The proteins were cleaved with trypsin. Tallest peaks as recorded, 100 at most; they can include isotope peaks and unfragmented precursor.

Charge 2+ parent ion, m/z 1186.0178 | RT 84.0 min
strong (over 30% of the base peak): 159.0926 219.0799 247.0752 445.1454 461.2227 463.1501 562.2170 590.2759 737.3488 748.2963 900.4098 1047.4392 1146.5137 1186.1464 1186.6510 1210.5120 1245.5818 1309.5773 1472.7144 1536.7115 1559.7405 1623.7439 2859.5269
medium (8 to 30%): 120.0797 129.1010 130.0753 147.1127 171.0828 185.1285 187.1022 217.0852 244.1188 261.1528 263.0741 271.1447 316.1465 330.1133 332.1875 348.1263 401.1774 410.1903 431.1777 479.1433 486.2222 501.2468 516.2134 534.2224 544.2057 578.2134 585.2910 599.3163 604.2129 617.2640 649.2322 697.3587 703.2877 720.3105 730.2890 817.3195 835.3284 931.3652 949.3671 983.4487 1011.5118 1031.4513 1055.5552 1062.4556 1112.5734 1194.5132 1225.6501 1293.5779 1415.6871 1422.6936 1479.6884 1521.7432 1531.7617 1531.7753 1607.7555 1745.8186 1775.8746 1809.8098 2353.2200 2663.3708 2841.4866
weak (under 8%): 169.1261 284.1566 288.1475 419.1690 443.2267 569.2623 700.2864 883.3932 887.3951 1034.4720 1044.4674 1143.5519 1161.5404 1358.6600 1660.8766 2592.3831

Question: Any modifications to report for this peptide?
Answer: Yes. Mods: oxidation on M13.

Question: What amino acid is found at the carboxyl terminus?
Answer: That is lysine (K).

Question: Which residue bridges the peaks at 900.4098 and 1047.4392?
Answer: They sit 147.0294 apart, and that matches methionine (M) with oxidation (residue mass 147.0354).

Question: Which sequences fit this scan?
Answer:
1. DMTDVWSGGIVYM[+15.9949]YFEEANK, probability 99%

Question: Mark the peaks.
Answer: 120.0797 is imm F, 129.1010 is y1-H2O, 147.1127 is y1, 159.0926 is imm W, 219.0799 is a2, 247.0752 is b2, 261.1528 is y2, 330.1133 is b3-H2O, 332.1875 is y3, 348.1263 is b3, 443.2267 is y4-H2O, 445.1454 is b4-H2O, 463.1501 is b4, 534.2224 is a5, 544.2057 is b5-H2O, 562.2170 is b5, 590.2759 is y5, 720.3105 is y6-NH3, 730.2890 is b6-H2O, 737.3488 is y6, 748.2963 is b6, 817.3195 is b7-H2O, 835.3284 is b7, 883.3932 is y7-NH3, 900.4098 is y7, 931.3652 is b9-H2O, 949.3671 is b9, 983.4487 is y8-CH4SO, 1047.4392 is y8, 1062.4556 is b10, 1146.5137 is y9-CH4SO, 1161.5404 is b11, 1210.5120 is y9, 1245.5818 is y10-CH4SO, 1309.5773 is y10, 1358.6600 is y11-CH4SO, 1415.6871 is y12-CH4SO, 1472.7144 is y13-CH4SO, 1479.6884 is y12, 1536.7115 is y13, 1559.7405 is y14-CH4SO, 1623.7439 is y14, 1745.8186 is y15-CH4SO, 1809.8098 is y15

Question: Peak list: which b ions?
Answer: b2, b3, b4, b5, b6, b7, b9, b10 and b11.

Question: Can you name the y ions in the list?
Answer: y1, y2, y3, y5, y6, y7, y8, y9, y10, y12, y13, y14 and y15.

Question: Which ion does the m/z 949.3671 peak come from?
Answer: m/z 949.3671 is due to b9, that is, the first 9 residues (DMTDVWSGG), charge 1+.